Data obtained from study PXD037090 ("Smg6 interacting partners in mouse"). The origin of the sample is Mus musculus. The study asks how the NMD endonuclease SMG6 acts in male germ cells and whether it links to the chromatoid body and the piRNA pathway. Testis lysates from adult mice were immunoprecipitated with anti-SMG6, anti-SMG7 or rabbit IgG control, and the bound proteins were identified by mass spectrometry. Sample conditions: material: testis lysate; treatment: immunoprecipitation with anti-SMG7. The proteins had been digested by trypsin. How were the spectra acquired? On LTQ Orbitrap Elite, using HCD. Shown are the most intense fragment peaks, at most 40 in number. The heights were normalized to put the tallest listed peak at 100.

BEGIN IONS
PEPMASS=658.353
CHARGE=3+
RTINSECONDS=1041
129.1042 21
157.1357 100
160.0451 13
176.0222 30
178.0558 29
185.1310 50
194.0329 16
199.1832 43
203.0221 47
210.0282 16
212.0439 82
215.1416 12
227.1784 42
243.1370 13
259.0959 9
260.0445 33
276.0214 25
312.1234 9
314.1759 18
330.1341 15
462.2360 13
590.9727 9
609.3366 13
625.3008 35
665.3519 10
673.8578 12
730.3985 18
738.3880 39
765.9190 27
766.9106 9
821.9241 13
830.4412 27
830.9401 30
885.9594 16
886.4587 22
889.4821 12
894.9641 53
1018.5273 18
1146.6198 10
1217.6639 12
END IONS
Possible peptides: {"ALEEALEAKEELERTNK": "strong"}
PTMs: none
Calculated mass: 1972.0113 Da
Intensity explained: 49%
Annotation:
129.10 y1-H2O
157.14 a2
185.13 b2
312.12 EEA-H2O internal
314.18 b3
330.13 EEA internal
609.34 y10²⁺
673.86 y11²⁺
730.40 y12²⁺
765.92 y13²⁺
821.92 y14-NH3²⁺
830.44 y14²⁺
830.94 y14²⁺+i
885.96 y15-H2O²⁺
886.46 y15-NH3²⁺
889.48 y7
894.96 y15²⁺
1018.53 y8
1146.62 y9
1217.66 y10